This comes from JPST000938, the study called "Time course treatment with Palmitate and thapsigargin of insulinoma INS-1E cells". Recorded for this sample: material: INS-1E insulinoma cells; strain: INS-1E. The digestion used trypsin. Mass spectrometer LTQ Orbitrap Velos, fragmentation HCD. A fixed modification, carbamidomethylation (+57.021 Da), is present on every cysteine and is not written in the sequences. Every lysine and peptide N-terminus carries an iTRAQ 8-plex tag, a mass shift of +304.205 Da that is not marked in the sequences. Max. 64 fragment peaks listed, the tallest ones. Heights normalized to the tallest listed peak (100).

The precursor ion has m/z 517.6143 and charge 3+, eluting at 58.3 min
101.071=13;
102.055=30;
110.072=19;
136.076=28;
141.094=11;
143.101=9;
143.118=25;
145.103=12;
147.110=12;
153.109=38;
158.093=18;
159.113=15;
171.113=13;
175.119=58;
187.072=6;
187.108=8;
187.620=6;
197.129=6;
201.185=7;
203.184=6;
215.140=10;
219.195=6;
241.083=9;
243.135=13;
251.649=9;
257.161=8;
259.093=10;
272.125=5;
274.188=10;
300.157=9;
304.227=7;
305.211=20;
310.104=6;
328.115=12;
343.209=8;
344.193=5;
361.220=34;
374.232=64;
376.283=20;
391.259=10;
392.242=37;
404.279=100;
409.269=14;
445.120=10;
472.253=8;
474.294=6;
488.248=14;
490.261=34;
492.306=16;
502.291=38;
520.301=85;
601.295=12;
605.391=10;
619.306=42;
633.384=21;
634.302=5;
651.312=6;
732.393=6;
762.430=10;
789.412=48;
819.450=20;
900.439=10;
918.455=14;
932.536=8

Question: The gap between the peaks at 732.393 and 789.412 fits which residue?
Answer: Taking the difference yields 57.019, in agreement with glycine (G), residue mass 57.021.

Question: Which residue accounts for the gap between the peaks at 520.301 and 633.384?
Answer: The separation is 113.083, consistent with leucine or isoleucine (L/I) at residue mass 113.084.

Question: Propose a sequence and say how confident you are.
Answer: {"SQLEGLEESVR": "99%"}

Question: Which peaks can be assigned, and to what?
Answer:
101.07	Imm-Q
102.06	Imm-E
143.12	GL-CO internal
158.09	y1-NH3
159.11	SV-CO internal
171.11	GL internal
175.12	y1
187.07	EG internal
187.11	SV internal
215.14	LE-CO internal
241.08	EE-H2O internal
243.14	LE internal
257.16	y2-NH3
259.09	EE internal
274.19	y2
300.16	LEG internal
305.21	cleaved tag
343.21	y3-H2O
344.19	y3-NH3
361.22	y3
392.24	b1
472.25	y4-H2O
490.26	y4
492.31	a2
502.29	b2-H2O
520.30	b2
601.30	y5-H2O
605.39	a3
619.31	y5
633.38	b3
732.39	y6
762.43	b4
789.41	y7
819.45	b5
900.44	y8-H2O
918.46	y8
932.54	b6

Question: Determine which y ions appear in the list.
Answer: y1, y2, y3, y4, y5, y6, y7 and y8.

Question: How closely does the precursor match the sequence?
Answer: Calculated m/z 517.6158 implies an error of -2.8 ppm.

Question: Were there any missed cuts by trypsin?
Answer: Missed sites: 0.